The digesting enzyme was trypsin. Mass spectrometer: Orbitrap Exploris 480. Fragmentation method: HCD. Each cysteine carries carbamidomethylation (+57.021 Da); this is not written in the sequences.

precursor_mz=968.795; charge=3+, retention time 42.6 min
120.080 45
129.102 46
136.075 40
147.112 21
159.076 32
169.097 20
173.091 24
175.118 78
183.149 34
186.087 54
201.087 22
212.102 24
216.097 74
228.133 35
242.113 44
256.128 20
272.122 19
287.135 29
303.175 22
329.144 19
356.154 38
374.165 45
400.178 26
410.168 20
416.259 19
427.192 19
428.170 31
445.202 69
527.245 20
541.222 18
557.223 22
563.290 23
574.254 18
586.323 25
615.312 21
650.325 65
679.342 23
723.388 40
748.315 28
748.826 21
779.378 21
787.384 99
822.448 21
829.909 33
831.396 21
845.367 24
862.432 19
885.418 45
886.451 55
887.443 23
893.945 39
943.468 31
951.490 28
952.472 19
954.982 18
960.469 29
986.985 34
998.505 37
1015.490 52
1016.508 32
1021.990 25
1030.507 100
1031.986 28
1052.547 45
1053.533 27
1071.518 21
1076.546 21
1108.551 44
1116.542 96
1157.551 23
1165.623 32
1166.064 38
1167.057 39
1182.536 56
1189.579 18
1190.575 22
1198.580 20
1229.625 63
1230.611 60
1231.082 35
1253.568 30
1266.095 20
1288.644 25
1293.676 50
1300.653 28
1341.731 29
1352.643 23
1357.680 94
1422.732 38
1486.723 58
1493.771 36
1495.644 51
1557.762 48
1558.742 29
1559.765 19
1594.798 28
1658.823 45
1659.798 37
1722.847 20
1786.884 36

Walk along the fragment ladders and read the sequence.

The uncharged mass of the precursor at m/z 968.795 (3+) is 2903.363 Da.

The y ladder begins at 19.018 (water plus a proton) and is read from the C-terminus:
y1 175.118: +156.100 = R
y2 303.175: +128.057 = Q
y3 416.259: +113.084 = L/I
y4 563.290: +147.031 = M(+15.99)
y5 650.325: +87.035 = S
y6 787.384: +137.059 = H
y7 886.451: +99.067 = V
y8 1015.490: +129.039 = E
y9 1116.542: +101.052 = T
y10 1229.625: +113.083 = L/I
y11 1300.653: +71.028 = A
y12 1357.680: +57.027 = G
y13 1486.723: +129.043 = E
y14 1557.762: +71.039 = A
y15 1658.823: +101.061 = T
y16 1786.884: +128.061 = Q
Delta mass, final y ion to intact peptide (MH+): 1117.49 = a gap that this step does not resolve

b-ion ladder, read starting at the N-terminus, from a single proton (1.007):
b2 159.076: +158.069 = a gap, perhaps A + S, or G + T
b4 374.165: +215.089 = a gap, perhaps N + T, or Q + S
b5 445.202: +71.037 = A
b? 845.367: +400.165 = a gap that this step does not resolve

Between the cleavages of b 845.367 and y 1786.884, by the precursor mass: 273.13 = a gap, perhaps C(+57.02) + L/I, or S + W

So far the sequence reads <gap 158.069><gap 215.089>A<gap 400.165><gap 273.13>QTAEGALTEVHSM(ox)LQR, with masses in place of the unread parts. Leu and Ile weigh the same, so both are written L.

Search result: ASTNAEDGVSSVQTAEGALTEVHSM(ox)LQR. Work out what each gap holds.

158.069: AS, 158.069 by calculation
215.089: TN, 215.091 by calculation
400.165: EDGV, 400.159 by calculation
273.13: SSV, 273.132 by calculation
Calculated mass 2903.357 Da; observed 2903.363 Da.

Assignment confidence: confident
Assigned peaks: 159.076 b2, 173.091 int(TA), 175.118 y1, 186.087 int(NA), 201.087 int(AE), 216.097 int(TN), 228.133 int(VQ), 242.113 b3-H2O, 272.122 int(DGV), 287.135 int(TNA), 303.175 y2, 329.144 int(AEGA), 356.154 b4-H2O, 374.165 b4, 416.259 y3, 427.192 b5-H2O, 428.170 b5-NH3, 445.202 b5, 557.223 b6-NH3, 563.290 y4, 615.312 y10++, 650.325 y5, 679.342 y12++, 723.388 y6-CH4SO, 779.378 y14++, 787.384 y6, 822.448 y7-CH4SO, 829.909 y15++, 845.367 b9, 885.418 y16-NH3++, 886.451 y7, 893.945 y16++, 943.468 y17++, 951.490 y8-CH4SO, 954.982 y18-CH4SO++, 986.985 y18++, 998.505 y19-CH4SO++, 1015.490 y8, 1021.990 y19-NH3++, 1030.507 y19++, 1052.547 y9-CH4SO, 1071.518 y20-NH3++, 1076.546 y21-CH4SO++, 1108.551 y21++, 1116.542 y9, 1157.551 y22-NH3++, 1165.623 y10-CH4SO, 1166.064 y22++, 1229.625 y10, 1266.095 y24++, 1293.676 y12-CH4SO, 1300.653 y11, 1357.680 y12, 1422.732 y13-CH4SO, 1486.723 y13, 1493.771 y14-CH4SO, 1557.762 y14, 1658.823 y15, 1786.884 y16